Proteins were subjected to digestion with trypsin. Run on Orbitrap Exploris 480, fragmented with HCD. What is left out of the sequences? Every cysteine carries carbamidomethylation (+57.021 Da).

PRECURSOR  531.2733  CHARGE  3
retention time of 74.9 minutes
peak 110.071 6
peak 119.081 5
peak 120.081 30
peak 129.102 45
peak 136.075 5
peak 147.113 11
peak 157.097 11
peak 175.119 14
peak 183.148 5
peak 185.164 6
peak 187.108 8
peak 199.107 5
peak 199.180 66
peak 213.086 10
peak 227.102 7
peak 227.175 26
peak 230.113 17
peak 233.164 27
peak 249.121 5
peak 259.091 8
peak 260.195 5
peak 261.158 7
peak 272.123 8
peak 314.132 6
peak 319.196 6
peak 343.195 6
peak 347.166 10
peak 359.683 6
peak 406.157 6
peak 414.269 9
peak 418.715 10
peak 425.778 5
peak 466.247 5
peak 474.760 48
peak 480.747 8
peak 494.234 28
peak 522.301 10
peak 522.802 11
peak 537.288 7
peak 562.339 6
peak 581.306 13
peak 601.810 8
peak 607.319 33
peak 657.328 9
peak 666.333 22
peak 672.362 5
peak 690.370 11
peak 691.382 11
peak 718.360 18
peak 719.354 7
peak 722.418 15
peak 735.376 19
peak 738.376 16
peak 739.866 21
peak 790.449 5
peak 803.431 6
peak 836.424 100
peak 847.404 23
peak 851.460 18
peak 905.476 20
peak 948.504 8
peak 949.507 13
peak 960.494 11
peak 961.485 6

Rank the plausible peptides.
- IFEEIIEHGYSVR: secure, 99%

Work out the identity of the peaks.
110.071 [immonium H], 120.081 [immonium F], 136.075 [immonium Y], 175.119 [y1], 233.164 [a2], 261.158 [b2], 359.683 [y6 2+], 406.157 [internal-FEE], 480.747 [y8 2+], 537.288 [y9 2+], 581.306 [y5], 601.810 [y10 2+], 657.328 [y11-H2O 2+], 666.333 [y11 2+], 718.360 [y6], 739.866 [y12 2+], 847.404 [y7], 960.494 [y8]
Looks chimeric with: LITQLFGDR/2 at m/z 531.80, with 227.175 [b2], 347.166 [y3], 494.234 [y4], 607.319 [y5], 735.376 [y6], 836.424 [y7], 949.507 [y8]